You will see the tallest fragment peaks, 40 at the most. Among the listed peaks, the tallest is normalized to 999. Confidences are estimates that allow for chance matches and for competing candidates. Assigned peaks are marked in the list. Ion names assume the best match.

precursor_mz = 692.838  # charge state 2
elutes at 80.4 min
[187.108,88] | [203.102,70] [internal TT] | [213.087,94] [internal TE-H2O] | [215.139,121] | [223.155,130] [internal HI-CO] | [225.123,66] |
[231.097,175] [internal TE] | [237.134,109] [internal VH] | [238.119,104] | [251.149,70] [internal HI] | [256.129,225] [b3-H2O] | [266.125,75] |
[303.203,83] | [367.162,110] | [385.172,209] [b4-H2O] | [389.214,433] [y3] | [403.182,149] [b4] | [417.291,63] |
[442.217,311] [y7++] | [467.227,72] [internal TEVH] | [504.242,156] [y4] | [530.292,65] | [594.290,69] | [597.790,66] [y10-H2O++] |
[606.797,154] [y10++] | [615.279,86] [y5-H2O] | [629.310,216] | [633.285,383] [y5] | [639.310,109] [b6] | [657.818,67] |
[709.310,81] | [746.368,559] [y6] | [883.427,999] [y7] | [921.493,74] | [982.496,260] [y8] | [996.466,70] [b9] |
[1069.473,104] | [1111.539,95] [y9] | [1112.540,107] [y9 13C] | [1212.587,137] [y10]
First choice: ATTEVHIEDVDR (confidence 99%)
Mods: none
Elemental formula: C57H93N17O23
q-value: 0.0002
Species: Chlorobaculum tepidum
Measured neutral mass: 1383.661 Da
Cleavage: one end was not made by the enzyme
Residues the ladder does not order: A1-T2, V10-R12

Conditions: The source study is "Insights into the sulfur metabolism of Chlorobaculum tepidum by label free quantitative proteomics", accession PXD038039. The sample was obtained from Chlorobaculum tepidum TLS. Recorded for this sample: material: whole cell lysate; time: 20 hours post incubation. Protease used: trypsin. Acquired with HCD fragmentation.